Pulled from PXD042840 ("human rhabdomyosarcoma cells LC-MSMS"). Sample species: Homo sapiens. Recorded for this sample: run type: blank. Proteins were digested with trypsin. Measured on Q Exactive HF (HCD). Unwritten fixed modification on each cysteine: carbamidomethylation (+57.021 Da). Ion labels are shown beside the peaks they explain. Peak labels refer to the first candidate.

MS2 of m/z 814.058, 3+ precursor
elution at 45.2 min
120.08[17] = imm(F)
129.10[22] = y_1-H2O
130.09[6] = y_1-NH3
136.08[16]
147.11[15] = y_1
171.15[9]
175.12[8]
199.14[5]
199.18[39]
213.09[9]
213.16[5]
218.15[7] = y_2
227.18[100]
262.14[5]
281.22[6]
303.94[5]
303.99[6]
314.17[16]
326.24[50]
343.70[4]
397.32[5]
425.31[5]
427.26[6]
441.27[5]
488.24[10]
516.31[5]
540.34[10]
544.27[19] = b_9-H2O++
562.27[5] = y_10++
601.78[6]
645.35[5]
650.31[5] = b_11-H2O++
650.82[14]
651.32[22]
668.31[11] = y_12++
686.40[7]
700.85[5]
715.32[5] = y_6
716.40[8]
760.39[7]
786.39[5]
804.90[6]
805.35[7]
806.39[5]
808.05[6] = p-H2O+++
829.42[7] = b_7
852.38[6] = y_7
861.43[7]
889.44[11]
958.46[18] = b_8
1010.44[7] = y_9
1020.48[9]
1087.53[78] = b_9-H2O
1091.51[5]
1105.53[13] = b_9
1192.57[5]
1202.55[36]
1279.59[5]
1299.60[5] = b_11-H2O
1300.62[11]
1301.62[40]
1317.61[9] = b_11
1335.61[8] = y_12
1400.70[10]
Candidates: {"LRFPAEDEFPDLSAHN[+0.9840]NHMAK": "45%", "LRFPAEDEFPDLSAHNN[+0.9840]HMAK": "40%", "another sequence or form": "15%"}
Same sequence; the site is what is uncertain.
From protein: Creatine kinase B-type (CKB, P12277)
Location: 12-32
Species: Homo sapiens